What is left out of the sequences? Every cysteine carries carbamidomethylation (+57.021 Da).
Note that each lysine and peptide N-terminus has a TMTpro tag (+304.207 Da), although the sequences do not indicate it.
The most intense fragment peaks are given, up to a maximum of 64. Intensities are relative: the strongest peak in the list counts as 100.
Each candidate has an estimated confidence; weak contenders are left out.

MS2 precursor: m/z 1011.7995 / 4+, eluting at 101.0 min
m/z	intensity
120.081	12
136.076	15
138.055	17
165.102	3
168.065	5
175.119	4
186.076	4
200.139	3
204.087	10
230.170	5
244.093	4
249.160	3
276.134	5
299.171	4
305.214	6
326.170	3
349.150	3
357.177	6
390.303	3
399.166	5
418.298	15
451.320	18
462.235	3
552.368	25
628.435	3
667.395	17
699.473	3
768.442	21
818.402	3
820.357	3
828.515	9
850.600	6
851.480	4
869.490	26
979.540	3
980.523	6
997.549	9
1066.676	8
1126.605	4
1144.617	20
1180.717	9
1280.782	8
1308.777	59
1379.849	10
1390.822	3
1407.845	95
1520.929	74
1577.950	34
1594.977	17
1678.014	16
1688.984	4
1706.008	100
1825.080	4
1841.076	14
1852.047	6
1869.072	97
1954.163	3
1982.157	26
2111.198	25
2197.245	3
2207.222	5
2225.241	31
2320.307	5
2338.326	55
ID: LKSENQVLGQYIENLMSASSVFQTTDTK, probability 0.99
Modified residues: only the fixed ones; Molecular formula: C159[13C]21H294N38[15N]6O57S; Mass error: -0.4 ppm; Share of listed intensity explained: 90%; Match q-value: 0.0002; Measured neutral mass: 4043.169 Da
Ions assigned:
120.081	12	immonium F
136.076	15	immonium Y
138.055	17	?
165.102	3	?
168.065	5	?
175.119	4	?
186.076	4	?
200.139	3	?
204.087	10	?
230.170	5	?
244.093	4	internal EN
249.160	3	?
276.134	5	internal FQ
299.171	4	internal LGQ
305.214	6	intact tag
326.170	3	?
349.150	3	internal GQY
357.177	6	internal IEN
390.303	3	a1
399.166	5	?
418.298	15	b1
451.320	18	y1
462.235	3	internal LGQY
552.368	25	y2
628.435	3	?
667.395	17	y3
699.473	3	?
768.442	21	y4
818.402	3	?
820.357	3	?
828.515	9	?
850.600	6	b2
851.480	4	y5-H2O
869.490	26	y5
979.540	3	y6-H2O
980.523	6	y6-NH3
997.549	9	y6
1066.676	8	b4
1126.605	4	y7-H2O
1144.617	20	y7
1180.717	9	b5
1280.782	8	a6
1308.777	59	b6
1379.849	10	a7
1390.822	3	b7-NH3
1407.845	95	b7
1520.929	74	b8
1577.950	34	b9
1594.977	17	?
1678.014	16	a10
1688.984	4	b10-NH3
1706.008	100	b10
1825.080	4	?
1841.076	14	a11
1852.047	6	b11-NH3
1869.072	97	b11
1954.163	3	a12
1982.157	26	b12
2111.198	25	b13
2197.245	3	a14
2207.222	5	b14-H2O
2225.241	31	b14
2320.307	5	b15-H2O
2338.326	55	b15

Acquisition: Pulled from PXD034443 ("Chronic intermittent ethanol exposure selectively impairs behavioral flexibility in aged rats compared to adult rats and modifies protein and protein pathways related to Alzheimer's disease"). The sample under study is from Rattus norvegicus. Experimental condition: material: hippocampus; time: young adult (8 weeks old at start); tmt mix: ethanol gavage and water gavage rats; fraction: 17. enzyme=trypsin. Instrument: Q Exactive HF.